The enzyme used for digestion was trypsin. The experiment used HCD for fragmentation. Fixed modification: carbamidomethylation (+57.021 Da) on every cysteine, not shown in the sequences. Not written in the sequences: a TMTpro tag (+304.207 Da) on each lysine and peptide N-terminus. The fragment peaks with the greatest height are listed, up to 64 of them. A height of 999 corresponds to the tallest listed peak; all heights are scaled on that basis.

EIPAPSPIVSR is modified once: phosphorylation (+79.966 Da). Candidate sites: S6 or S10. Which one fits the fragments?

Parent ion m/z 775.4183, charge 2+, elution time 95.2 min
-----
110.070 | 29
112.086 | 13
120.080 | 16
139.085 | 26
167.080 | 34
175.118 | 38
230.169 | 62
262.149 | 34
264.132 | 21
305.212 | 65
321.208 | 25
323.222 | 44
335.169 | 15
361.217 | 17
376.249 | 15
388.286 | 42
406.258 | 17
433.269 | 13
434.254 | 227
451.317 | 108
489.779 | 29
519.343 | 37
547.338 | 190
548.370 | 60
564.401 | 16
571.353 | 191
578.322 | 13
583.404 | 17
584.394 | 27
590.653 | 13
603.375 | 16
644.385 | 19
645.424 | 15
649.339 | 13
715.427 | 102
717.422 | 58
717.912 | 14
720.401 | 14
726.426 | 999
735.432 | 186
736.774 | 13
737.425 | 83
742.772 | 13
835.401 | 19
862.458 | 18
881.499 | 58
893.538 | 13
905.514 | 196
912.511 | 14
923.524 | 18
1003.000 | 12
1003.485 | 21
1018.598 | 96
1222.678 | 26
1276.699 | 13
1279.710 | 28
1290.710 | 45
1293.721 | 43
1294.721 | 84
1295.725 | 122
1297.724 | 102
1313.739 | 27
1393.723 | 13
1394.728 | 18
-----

The answer is S6, corresponding to EIPAPS[Phospho]PIVSR. Compatible with y2 at 262.149, y3 at 361.217 and y5 at 571.353: S6. Not compatible: S10.

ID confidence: secure
Assigned peaks:
m/z 112.086: immonium R-NH3
m/z 175.118: y1
m/z 262.149: y2
m/z 305.212: whole tag
m/z 361.217: y3
m/z 406.258: a1
m/z 434.254: b1
m/z 519.343: a2
m/z 547.338: b2
m/z 571.353: y5
m/z 644.385: b3
m/z 715.427: b4
m/z 726.426: parent-H3PO4^2
m/z 737.425: y7-H3PO4
m/z 835.401: y7
m/z 881.499: b6-H3PO4
m/z 905.514: y9-H3PO4
m/z 1003.485: y9
m/z 1018.598: y10-H3PO4